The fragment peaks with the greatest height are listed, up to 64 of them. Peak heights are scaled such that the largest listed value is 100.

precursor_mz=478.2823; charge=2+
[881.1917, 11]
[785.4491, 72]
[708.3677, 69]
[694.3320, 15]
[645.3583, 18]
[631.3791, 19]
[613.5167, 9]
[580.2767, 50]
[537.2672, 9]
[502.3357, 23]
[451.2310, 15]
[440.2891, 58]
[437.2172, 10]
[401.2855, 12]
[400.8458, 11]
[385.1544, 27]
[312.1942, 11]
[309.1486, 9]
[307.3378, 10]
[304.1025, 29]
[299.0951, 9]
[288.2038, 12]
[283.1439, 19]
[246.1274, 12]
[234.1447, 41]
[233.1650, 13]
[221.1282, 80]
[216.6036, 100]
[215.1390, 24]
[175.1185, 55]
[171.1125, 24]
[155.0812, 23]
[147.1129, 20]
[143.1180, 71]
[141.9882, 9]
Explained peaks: y7 at 785.4491, a2 at 143.1180, y1 at 175.1185, b2 at 171.1125, y4 at 502.3357, y5 at 631.3791, y3 at 401.2855, y2 at 288.2038, b6-H2O at 537.2672
Rank 1: AVGPETLLR - very high
Modified residues: none; Formula: C42H74N12O13; Precursor error: +0.2 ppm; Intensity explained: 30%; Measured neutral mass: 954.550 Da

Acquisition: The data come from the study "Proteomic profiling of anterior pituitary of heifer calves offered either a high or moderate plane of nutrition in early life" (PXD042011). The sample material stems from Bos taurus. Frozen pituitary tissue was bead-homogenised and the protein extracted, then digested with the PreOmics iST kit. Label-free LC-MS/MS used an M-Class UPLC coupled to a Q Exactive HF-X in random order. Proteins were quantified with MaxQuant. Experimental condition: material: anterior pituitary; time: 21 weeks of age. Enzymatic digestion was performed using trypsin. Fragmentation type: HCD.